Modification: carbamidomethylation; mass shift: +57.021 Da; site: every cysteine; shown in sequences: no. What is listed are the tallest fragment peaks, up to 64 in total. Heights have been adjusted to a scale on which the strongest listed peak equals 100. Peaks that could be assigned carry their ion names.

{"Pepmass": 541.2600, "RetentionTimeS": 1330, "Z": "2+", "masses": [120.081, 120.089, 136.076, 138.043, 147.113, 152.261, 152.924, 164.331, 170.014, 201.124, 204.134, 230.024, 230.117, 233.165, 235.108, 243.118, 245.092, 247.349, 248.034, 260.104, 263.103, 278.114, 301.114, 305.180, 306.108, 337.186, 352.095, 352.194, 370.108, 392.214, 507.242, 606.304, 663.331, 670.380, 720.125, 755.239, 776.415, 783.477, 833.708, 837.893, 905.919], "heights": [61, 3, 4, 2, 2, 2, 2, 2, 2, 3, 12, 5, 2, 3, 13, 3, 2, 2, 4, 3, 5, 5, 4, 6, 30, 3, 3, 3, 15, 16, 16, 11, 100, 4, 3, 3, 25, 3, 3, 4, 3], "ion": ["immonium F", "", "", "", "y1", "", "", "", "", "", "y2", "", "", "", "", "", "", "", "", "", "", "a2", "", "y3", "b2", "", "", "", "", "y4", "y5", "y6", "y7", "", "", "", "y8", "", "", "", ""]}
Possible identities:
1. (carb)-DFIGVDSTGK, 99%
Calculated monoisotopic mass: 1080.5088 Da; Share of listed intensity explained: 71%; Bonds covered: 8 of 9; Source protein: Translation initiation factor eIF2B subunit gamma (EIF2B3, Q9NR50); Residues: 156-165; Protein's organism: Homo sapiens; Neutral mass: 1080.505 Da

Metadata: Taxonomy: Homo sapiens. The sample: run type: fraction series; strain: HEK293; material: cells; fraction: 02. Proteins were subjected to digestion with trypsin. Dissociation method: HCD.